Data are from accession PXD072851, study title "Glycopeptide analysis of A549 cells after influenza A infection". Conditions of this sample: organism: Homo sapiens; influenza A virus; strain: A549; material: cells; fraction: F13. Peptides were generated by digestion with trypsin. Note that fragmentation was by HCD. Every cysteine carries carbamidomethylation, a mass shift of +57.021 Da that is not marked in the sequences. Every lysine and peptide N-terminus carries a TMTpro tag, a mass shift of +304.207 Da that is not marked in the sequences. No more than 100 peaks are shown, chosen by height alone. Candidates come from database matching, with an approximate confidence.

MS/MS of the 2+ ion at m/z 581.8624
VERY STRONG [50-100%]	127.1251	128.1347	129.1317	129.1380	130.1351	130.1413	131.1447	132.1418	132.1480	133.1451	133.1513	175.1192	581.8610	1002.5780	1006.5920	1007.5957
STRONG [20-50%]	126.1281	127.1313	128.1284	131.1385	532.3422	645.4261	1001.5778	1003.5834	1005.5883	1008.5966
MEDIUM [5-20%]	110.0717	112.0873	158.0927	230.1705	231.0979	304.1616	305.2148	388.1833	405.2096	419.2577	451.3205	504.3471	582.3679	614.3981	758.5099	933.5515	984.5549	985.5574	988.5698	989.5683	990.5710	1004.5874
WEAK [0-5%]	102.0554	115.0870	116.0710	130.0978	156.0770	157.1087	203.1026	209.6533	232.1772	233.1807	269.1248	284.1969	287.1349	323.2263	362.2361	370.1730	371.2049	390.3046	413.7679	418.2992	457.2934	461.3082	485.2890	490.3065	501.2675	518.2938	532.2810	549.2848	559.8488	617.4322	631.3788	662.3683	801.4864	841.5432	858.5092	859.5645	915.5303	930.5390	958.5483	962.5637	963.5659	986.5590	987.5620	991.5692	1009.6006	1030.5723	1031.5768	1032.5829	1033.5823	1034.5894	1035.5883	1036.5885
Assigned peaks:
y1 +R	175.1192
y2 +E	304.1616
y3 +T	405.2096
y4 +I	518.2938
y5 +L	631.3788
y7 +GI	801.4864
b1 +G	362.2361
b2 +G	419.2577
b3 +I	532.3422
b4 +L	645.4261
b5 +I	758.5099
b6 +T	859.5645
y1-18	157.1087
y1-17	158.0927
y2-17	287.1349
y3-17	388.1833
y4-17	501.2675
b6-18	841.5432
a3	504.3471
a4	617.4322
precursor(2+)	581.8610
int GIL	284.1969
E immonium	102.0554
R-17 immonium	112.0873
tag ion	305.2148
reporter	126.1281
reporter	127.1251
reporter	127.1313
reporter	128.1284
reporter	128.1347
reporter	129.1317
reporter	129.1380
reporter	130.1351
reporter	130.1413
reporter	131.1385
reporter	131.1447
reporter	132.1418
reporter	132.1480
reporter	133.1451
reporter	133.1513
precursor(2+) iso1	582.3679
Candidates: {"GGILITER": "very strong, 99%"}
Calculated mass: 1161.7042 Da
Precursor mass error: +5.2 ppm
Cleavages seen: 7 of 7
From protein: DNA mismatch repair protein Msh2 (MSH2, P43246)
Precursor neutral mass: 1161.710 Da
Residues the ladder does not order: none